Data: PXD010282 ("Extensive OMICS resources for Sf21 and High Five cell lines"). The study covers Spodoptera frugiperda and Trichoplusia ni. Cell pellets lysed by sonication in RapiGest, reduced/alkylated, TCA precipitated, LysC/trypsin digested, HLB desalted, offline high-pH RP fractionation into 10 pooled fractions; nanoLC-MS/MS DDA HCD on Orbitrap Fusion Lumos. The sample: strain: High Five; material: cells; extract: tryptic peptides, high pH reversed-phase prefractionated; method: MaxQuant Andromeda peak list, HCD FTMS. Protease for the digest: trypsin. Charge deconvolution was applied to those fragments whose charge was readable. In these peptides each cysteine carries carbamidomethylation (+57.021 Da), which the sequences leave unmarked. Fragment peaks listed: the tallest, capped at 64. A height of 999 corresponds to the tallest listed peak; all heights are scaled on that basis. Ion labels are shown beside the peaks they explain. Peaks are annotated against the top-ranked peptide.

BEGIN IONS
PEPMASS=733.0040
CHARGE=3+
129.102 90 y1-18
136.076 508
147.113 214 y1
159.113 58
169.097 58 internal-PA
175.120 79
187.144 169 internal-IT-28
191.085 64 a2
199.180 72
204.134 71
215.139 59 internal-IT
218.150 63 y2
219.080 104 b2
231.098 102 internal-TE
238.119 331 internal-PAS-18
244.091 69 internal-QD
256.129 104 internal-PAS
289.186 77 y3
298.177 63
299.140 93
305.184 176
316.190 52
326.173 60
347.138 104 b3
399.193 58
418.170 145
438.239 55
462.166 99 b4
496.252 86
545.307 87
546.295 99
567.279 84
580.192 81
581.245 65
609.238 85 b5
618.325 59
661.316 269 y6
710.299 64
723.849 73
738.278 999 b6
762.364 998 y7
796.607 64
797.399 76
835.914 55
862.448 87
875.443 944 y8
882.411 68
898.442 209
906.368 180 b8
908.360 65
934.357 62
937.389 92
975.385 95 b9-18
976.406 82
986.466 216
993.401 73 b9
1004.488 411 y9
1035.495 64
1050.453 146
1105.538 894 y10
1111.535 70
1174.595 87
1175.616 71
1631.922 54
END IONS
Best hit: M[Oxidation]AQDFEPASVTEITDQEAAK, probability 0.99
Molecular formula: C92H145N23O37S; Theoretical neutral mass: 2195.9892 Da; Explained intensity: 64%; Bonds covered: 15 of 19; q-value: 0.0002; From protein: Nuclear migration protein nudC (LOC113494922, A0A7E5VLS0); Position in protein: 94-113; Neutral mass: 2195.990 Da